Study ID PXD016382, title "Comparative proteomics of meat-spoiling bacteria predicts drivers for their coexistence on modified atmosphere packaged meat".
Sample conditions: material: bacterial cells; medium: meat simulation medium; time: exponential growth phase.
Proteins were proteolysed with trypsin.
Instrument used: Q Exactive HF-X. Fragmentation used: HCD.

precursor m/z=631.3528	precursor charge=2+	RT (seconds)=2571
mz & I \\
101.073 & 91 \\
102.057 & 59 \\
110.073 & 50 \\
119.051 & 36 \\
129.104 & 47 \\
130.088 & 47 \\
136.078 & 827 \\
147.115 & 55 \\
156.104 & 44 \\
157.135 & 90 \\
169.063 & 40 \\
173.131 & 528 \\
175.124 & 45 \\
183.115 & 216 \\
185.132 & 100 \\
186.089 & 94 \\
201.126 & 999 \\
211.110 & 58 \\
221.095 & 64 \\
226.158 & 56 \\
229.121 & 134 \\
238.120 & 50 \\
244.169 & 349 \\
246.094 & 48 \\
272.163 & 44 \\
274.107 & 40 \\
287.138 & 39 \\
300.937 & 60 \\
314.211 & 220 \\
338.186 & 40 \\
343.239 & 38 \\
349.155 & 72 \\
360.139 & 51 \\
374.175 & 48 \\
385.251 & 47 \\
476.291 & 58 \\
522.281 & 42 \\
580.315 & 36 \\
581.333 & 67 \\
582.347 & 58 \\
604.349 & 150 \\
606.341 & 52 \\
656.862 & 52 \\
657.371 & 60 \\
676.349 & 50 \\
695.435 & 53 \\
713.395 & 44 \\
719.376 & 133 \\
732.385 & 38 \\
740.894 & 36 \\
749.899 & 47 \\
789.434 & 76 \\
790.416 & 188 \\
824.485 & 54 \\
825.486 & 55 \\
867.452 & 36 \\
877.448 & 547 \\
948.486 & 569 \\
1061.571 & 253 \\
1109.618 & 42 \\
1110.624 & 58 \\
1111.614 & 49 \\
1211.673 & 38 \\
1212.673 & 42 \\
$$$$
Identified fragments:
- 175.124: y1 +R
- 476.291: y4 +SLT
- 604.349: y5 +Q
- 719.376: y6 +D
- 790.416: y7 +A
- 877.448: y8 +S
- 948.486: y9 +A
- 1061.571: y10 +I
- 201.126: b2 +SI
- 314.211: b3 +I
- 385.251: b4 +A
- 522.281: y10-H2O++
- 183.115: b2-H2O
- 173.131: a2
- 157.135: IA-CO internal
- 185.132: IA internal
- 272.163: IAS internal
- 274.107: SAD internal
- 101.073: imm Q
Best hit: SIIASADQSLTR (90%)
Modifications: none
Molecular formula: C52H92N16O20
Intensity explained: 56%
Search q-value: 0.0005